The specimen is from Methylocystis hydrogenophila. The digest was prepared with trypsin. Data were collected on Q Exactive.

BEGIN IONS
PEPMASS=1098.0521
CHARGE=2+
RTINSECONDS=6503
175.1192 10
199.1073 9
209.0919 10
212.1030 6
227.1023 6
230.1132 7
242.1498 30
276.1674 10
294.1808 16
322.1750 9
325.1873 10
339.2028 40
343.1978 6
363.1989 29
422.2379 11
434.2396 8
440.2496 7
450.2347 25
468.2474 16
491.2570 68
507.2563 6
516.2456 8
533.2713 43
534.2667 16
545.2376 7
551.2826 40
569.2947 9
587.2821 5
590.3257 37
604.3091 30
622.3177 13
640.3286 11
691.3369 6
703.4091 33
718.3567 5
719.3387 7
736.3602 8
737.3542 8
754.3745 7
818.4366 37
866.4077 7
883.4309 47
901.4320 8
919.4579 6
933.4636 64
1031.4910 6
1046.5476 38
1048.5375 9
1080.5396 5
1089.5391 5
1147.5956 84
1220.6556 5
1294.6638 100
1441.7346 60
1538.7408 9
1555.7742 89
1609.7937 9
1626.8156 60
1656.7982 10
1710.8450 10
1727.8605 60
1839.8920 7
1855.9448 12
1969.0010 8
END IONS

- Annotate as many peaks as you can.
  y1 at 175.1192, y2 at 276.1674, y3 at 363.1989, y4 at 434.2396, y5 at 491.2570, y6 at 590.3257, y7 at 703.4091, y8 at 818.4366, y9 at 933.4636, y10 at 1046.5476, y11 at 1147.5956, y12 at 1294.6638, y13 at 1441.7346, y14 at 1555.7742, y15 at 1626.8156, y16 at 1727.8605, y18 at 1969.0010, b2 at 227.1023, b4 at 468.2474, b5 at 569.2947, b6 at 640.3286, b7 at 754.3745, y14-NH3 at 1538.7408, y15-NH3 at 1609.7937, y16-NH3 at 1710.8450, y17-H2O++ at 919.4579, b2-H2O at 209.0919, b3-H2O at 322.1750, b4-H2O at 450.2347, b5-H2O at 551.2826, b6-H2O at 622.3177, b7-H2O at 736.3602, b8-H2O at 883.4309, b9-NH3 at 1031.4910, a2 at 199.1073, a4 at 440.2496, parent-NH3++ at 1089.5391, int QT-H2O at 212.1030, int QT at 230.1132, int LQ at 242.1498, int LQT-H2O at 325.1873, int PLQ at 339.2028, int LQT at 343.1978

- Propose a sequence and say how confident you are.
  1. EPLQTANFFTIDDIVGASTR (very high, 99%)

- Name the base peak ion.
  You are looking at y12 at m/z 1294.6638, which corresponds to the last 12 residues (FTIDDIVGASTR), charge 1+.

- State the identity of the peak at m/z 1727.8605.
  The peak at m/z 1727.8605 comes from y16, that is, the last 16 residues (TANFFTIDDIVGASTR), charge 1+.

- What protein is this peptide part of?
  Uncharacterized protein (F7D13_15245, A0ABX6EKF6, Methylocystis rosea), residues 160 to 179; number of other genes with the same peptide: 1.

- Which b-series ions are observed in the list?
  b2, b4, b5, b6 and b7.